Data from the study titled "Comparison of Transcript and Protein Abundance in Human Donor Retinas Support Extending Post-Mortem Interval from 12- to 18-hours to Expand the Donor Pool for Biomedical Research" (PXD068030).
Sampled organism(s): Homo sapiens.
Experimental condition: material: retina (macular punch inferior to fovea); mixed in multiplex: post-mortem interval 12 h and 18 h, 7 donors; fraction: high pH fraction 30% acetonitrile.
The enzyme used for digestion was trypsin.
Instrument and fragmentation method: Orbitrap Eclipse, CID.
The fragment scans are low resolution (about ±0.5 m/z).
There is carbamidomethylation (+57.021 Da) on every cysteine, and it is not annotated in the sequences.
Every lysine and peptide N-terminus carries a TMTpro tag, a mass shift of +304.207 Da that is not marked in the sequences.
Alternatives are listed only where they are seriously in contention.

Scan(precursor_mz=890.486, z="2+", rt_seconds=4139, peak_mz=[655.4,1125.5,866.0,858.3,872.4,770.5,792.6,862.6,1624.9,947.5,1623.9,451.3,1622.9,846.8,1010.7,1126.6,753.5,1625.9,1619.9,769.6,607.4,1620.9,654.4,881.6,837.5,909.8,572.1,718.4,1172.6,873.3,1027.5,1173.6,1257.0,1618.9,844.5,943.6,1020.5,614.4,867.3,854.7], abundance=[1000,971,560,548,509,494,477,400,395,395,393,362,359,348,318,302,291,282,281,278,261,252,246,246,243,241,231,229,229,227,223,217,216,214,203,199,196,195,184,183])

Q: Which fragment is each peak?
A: 451.3 = y1, 655.4 = y3, 770.5 = y4, 1027.5 = y6, 1126.6 = y7, 654.4 = b3, 753.5 = b4, 1010.7 = b6, 1125.5 = b7, 881.6 = precursor-H2O++

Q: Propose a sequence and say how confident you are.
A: MFAVEQDGFK
Estimated probability: 99%

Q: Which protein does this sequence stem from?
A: Nidogen-1 (NID1, P14543), residues 497 to 506.